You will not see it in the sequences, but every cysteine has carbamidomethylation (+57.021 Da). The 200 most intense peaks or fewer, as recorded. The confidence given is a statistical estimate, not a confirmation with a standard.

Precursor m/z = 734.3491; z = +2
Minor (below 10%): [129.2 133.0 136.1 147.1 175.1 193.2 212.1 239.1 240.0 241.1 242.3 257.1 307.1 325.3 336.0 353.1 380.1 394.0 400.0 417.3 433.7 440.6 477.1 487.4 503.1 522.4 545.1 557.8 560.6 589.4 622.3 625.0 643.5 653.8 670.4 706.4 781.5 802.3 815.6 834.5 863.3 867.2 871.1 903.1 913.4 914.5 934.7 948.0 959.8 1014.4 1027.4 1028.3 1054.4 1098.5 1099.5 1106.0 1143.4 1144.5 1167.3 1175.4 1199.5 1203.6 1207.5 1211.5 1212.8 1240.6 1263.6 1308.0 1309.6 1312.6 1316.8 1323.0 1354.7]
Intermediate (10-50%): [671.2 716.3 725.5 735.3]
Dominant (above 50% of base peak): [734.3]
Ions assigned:
| m/z | ion |
|---|---|
| 129.2 | y1-H2O or b2^2 |
| 136.1 | imm Y |
| 147.1 | y1 |
| 239.1 | b2-H2O |
| 240.0 | b2-NH3 |
| 257.1 | b2 |
| 307.1 | y2 |
| 353.1 | b3-NH3 |
| 394.0 | y3 |
| 670.4 | y11^2 |
| 671.2 | y5 |
| 725.5 | p-H2O^2 |
| 913.4 | y7 |
| 914.5 | y7+i |
| 1027.4 | y8 |
| 1028.3 | y8+i |
| 1098.5 | y9 |
| 1099.5 | y9+i |
| 1143.4 | b10-H2O |
| 1211.5 | y10 |
Peptide: QQIANELNYSCK
Reliability: very strong
Modifications: only the fixed ones | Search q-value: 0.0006 | Protein: WASH complex subunit 5 (washc5, Q7ZVM1) | Protein positions: 959-970 | Precursor neutral mass: 1466.684 Da | Order taken from the database: E6-L7, N8-Y9

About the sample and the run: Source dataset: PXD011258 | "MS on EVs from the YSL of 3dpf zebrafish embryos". Sample source (organism): Danio rerio. Embryos dissociated with collagenase I; exosomes isolated from supernatant by ultracentrifugation; GFP-trap enrichment; nanoLC C18 100 min gradient on Orbitrap Fusion, HCD with ion trap MS2. The sample: material: extracellular vesicles. Proteins were cut into peptides with trypsin. Instrument: LTQ Orbitrap (fragmentation by HCD). Fragment tolerance: 0.5 m/z.